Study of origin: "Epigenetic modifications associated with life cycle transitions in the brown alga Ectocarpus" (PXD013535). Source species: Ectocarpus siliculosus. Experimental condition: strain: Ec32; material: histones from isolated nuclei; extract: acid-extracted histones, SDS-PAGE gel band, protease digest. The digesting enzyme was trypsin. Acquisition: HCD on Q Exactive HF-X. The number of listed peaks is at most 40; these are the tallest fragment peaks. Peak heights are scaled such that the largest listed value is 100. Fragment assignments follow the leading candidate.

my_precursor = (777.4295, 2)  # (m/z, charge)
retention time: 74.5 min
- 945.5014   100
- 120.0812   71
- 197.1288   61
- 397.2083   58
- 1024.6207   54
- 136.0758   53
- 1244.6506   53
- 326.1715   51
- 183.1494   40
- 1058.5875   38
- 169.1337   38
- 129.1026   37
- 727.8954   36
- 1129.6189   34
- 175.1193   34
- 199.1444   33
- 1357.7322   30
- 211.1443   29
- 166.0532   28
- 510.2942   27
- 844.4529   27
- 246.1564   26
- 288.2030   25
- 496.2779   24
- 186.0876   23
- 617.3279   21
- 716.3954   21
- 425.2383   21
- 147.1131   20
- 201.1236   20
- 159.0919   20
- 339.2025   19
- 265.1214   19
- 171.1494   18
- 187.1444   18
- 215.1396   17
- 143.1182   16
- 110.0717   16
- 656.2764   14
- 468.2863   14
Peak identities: 175.1193 y1, 246.1564 y2, 617.3279 y5, 716.3954 y6, 844.4529 y7, 945.5014 y8, 1058.5875 y9, 1129.6189 y10, 1244.6506 y11, 1357.7322 y12, 727.8954 y13^2+, 197.1288 b2, 425.2383 b4, 496.2779 b5, 169.1337 a2, 183.1494 internal PL-CO, 187.1444 internal IT-CO, 211.1443 internal PL, 215.1396 internal IT, 326.1715 internal PLD, 397.2083 internal PLDA, 510.2942 internal PLDAI
Rank 1: VPLDAITQVELEAR
How sure: 99%
Mods: none; Monoisotopic mass: 1552.8461 Da; Precursor error: -1.0 ppm; Intensity explained: 62%; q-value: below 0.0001; Protein match: Uncharacterized protein (Esi_0465_0003, D7G251); Protein's organism: Ectocarpus siliculosus